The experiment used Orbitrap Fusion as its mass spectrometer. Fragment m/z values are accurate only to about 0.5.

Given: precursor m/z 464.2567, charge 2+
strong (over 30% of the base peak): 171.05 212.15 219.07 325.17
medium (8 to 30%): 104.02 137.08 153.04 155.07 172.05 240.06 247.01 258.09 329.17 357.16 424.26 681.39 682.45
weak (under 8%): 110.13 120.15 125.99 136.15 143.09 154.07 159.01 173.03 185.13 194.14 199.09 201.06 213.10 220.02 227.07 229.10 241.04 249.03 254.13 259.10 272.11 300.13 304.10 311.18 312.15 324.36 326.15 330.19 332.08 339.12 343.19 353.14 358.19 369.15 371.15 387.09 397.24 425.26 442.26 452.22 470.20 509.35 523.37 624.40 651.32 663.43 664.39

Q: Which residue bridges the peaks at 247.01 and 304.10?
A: The spacing comes out at 57.09. That corresponds to glycine (G), residue mass 57.02.

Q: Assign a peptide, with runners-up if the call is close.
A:
1) DMGTVVLGK(+8) [0.99]

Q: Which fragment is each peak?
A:
| m/z | ion |
|---|---|
| 104.02 | immonium M |
| 137.08 | y1-H2O |
| 155.07 | y1 |
| 194.14 | y2-H2O |
| 212.15 | y2 |
| 219.07 | a2 |
| 229.10 | b2-H2O |
| 247.01 | b2 |
| 304.10 | b3 |
| 325.17 | y3 |
| 387.09 | b4-H2O |
| 424.26 | y4 |
| 425.26 | y4 isotope |
| 523.37 | y5 |
| 624.40 | y6 |
| 663.43 | y7-H2O |
| 681.39 | y7 |
| 682.45 | y7 isotope |